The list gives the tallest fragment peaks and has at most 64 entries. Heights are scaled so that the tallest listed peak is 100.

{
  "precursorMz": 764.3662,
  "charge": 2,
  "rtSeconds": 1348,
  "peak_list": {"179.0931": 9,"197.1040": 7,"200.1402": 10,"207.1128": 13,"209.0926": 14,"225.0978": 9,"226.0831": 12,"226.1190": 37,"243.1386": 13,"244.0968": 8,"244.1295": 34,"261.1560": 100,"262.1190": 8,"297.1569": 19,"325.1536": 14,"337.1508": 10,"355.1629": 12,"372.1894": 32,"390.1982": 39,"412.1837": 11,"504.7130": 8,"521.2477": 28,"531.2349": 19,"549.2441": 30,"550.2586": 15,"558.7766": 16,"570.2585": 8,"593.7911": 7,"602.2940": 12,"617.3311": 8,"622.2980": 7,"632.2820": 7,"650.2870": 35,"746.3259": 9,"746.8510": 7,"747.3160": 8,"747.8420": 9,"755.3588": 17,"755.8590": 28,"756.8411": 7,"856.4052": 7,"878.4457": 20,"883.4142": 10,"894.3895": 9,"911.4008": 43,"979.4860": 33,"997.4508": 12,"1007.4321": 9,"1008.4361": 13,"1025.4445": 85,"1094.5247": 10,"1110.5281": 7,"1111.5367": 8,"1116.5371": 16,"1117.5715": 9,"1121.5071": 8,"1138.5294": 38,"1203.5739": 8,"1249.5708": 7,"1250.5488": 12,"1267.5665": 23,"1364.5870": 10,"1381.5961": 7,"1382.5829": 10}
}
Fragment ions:
  197.1040 internal-SH-CO
  225.0978 internal-SH
  226.0831 b_2
  244.1295 y_2-NH3
  261.1560 y_2
  262.1190 internal-NF
  297.1569 a_3
  325.1536 b_3
  372.1894 y_3-H2O
  390.1982 y_3
  412.1837 b_4
  504.7130 b_9-NH3++
  521.2477 a_5
  531.2349 b_5-H2O
  549.2441 b_5
  550.2586 y_9-NH3++
  558.7766 y_9++
  602.2940 y_10++
  617.3311 y_5
  622.2980 a_6
  632.2820 b_6-H2O
  650.2870 b_6
  746.3259 b_7-H2O
  747.3160 b_7-NH3
  755.3588 precursor-H2O++
  755.8590 precursor-NH3++
  878.4457 y_7
  894.3895 b_8-NH3
  911.4008 b_8
  979.4860 y_8
  997.4508 a_9
  1007.4321 b_9-H2O
  1008.4361 b_9-NH3
  1025.4445 b_9
  1110.5281 a_10
  1111.5367 a_10 isotope
  1116.5371 y_9
  1121.5071 b_10-NH3
  1138.5294 b_10
  1203.5739 y_10
  1249.5708 b_11-H2O
  1250.5488 b_11-NH3
  1267.5665 b_11
  1364.5870 b_12-NH3
  1381.5961 b_12
Best hit: [Gln->pyro-Glu]-QNVSHTNFNIENK - 0.99
Mods: cyclisation to pyroglutamate on the N-terminus
Molecular formula: C65H98N20O23
Calculated monoisotopic mass: 1526.7114 Da
Explained intensity: 81%
Cleavages seen: 10 of 12
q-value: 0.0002

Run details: Conditions of this sample: organism: Plasmodium falciparum; strain: NF54; extract: streptavidin pull-down of biotinylated proteins; method: nanoLC-MS/MS Orbitrap Exploris 480 DDA positive mode. Digestion was done with trypsin. Which fragmentation method? HCD.